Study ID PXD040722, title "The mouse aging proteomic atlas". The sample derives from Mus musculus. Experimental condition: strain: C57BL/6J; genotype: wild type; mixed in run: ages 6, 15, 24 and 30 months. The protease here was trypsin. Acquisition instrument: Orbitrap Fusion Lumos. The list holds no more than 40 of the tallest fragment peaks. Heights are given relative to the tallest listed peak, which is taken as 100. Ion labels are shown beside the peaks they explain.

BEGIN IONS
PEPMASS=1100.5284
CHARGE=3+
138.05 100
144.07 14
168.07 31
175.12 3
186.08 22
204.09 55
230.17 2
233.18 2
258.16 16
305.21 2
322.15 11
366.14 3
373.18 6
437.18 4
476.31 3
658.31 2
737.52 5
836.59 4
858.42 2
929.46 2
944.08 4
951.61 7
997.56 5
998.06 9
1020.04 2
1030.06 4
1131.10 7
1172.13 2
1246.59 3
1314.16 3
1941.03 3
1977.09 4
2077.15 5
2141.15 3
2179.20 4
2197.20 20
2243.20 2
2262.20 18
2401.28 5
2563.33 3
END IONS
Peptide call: no peptide assigned
Observed mass: 3298.563 Da